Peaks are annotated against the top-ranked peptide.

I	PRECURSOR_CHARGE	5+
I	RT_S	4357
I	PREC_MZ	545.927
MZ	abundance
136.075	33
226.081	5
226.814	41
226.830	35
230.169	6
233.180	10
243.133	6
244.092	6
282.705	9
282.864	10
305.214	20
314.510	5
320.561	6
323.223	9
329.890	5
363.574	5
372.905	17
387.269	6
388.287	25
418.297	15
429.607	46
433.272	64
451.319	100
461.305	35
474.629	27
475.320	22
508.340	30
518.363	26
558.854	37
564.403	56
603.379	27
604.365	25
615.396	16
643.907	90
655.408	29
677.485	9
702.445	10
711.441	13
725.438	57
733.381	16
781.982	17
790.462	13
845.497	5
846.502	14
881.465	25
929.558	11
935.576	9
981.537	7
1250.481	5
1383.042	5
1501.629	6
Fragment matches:
Y immonium	136.075
internal-EN-H2O	226.081
internal-IE	243.133
internal-EN	244.092
y2^2	282.705
intact tag	305.214
b3^3	329.890
b4^3	372.905
b6^3	429.607
y1	451.319
b4^2	558.854
y2	564.403
b5^2	615.396
b6^2	643.907
y3	677.485
b7^2	725.438
b8^2	781.982
b9^2	846.502
Top candidate: [+304.2071]-HK[+304.2071]IEIGYLENDQLLK[+304.2071] (0.99)
Modifications: a TMTpro tag on the N-terminus, a TMTpro tag on K2 and a TMTpro tag on K15; Share of listed intensity explained: 48%; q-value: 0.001; Protein: ATP-dependent RNA helicase (rhlB, Q6MHS8); Protein positions: 384-398; Species: Bdellovibrio bacteriovorus; Precursor neutral mass: 2724.599 Da

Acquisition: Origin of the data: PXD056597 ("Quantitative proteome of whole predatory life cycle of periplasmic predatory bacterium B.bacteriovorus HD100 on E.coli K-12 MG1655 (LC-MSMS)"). This one is from Bdellovibrio bacteriovorus HD100. Sample conditions: strain: HD100 and K-12 MG1655; material: cell pellet; genotype: wild type; medium: Ca/HEPES buffer. For digestion, trypsin was used. Instrument used: Orbitrap Fusion Lumos.